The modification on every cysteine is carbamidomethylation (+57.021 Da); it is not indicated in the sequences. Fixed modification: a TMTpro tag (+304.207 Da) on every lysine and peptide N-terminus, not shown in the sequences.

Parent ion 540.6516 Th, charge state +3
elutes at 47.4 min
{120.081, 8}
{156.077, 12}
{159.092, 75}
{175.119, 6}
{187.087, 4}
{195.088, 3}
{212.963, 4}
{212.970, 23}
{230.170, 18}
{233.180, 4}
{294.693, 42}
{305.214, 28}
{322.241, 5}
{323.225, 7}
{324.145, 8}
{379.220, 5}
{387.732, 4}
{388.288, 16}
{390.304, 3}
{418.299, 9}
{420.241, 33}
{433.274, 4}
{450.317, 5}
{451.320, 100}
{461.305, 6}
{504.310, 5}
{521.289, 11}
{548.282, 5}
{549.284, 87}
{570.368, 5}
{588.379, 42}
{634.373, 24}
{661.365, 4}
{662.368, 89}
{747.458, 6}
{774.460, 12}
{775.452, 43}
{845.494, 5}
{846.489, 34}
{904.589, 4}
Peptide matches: {"DEIIAWHK": 0.99}
Chemical formula: C63[13C]14H120N14[15N]4O19; Calculated monoisotopic mass: 1618.9328 Da; Explained intensity: 81%; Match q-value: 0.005; Precursor neutral mass: 1618.933 Da; Residues the ladder does not order: none
Assignments: 159.09 (immonium W), 294.69 (y2^2), 305.21 (whole tag), 324.15 (int(WH)), 379.22 (y3-17^2), 387.73 (y3^2), 420.24 (b1), 451.32 (y1), 521.29 (a2), 549.28 (b2), 570.37 (y2-18), 588.38 (y2), 634.37 (a3), 662.37 (b3), 747.46 (a4), 774.46 (y3), 775.45 (b4), 845.49 (y4), 846.49 (b5)

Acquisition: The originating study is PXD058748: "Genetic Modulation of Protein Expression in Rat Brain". Derived from Rattus norvegicus. The sample: material: whole brain. Proteins were digested with trypsin. Fragmentation by HCD; spectra measured on Orbitrap Fusion.